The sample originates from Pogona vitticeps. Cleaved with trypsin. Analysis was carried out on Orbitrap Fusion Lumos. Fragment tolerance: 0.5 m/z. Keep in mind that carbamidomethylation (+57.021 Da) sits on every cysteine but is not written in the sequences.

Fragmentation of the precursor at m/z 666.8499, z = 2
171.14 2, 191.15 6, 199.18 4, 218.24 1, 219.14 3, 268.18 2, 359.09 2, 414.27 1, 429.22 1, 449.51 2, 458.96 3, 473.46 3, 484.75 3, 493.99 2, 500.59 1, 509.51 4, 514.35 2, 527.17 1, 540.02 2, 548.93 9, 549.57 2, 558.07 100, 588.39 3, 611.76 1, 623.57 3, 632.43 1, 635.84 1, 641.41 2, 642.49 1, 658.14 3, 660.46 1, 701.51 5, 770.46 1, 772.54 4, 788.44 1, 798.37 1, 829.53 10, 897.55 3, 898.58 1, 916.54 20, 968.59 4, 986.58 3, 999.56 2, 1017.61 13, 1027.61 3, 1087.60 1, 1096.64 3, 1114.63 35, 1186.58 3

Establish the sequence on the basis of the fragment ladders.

The precursor at m/z 666.8499 with charge 2+ has a neutral mass of 1331.685 Da.

In the y series, reading runs from the C-terminus and begins at water plus a proton (19.018):
y(n) 473.46: +454.44 = residues left unassigned
y(n) 588.39: +114.93 = D
y(n) 701.51: +113.12 = L/I
y(n) 772.54: +71.03 = A
y(n) 829.53: +56.99 = G
y(n) 916.54: +87.01 = S
y(n) 1017.61: +101.07 = T
y(n) 1114.63: +97.02 = P
From the last y ion up to MH+: 218.06 = possibly A + F, or A + M(+15.99), or M + S

b ladder from the N-terminus, baseline proton = 1.007:
b2 219.14: +218.13 = possibly A + F, or A + M(+15.99), or M + S
b(n) 1186.58: +967.44 = residues left unassigned
From the last b ion to the whole peptide (MH+ - H2O): 128.10 = K/Q

Joining the ladders at b 1186.58 and y 473.46: 326.34 = a gap consistent with Y + Y

These singly charged ions give only part of the sequence: <gap 218.13>PTSGALD<gap 326.34>(K/Q). L = Leu or Ile.

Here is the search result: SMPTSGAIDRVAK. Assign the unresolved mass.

- SM: calculated 218.073, observed 218.13
- RVA: calculated 326.207, observed 326.34
Peptide mass: 1331.687 Da (calculated).

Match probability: 99%
Fragment ions:
473.46 y4
588.39 y5
701.51 y6
772.54 y7
829.53 y8
916.54 y9
458.96 y9^2
1017.61 y10
509.51 y10^2
1114.63 y11
558.07 y11^2
623.57 y12^2
219.14 b2
1186.58 b12
1096.64 y11-18
548.93 y11-18^2
191.15 a2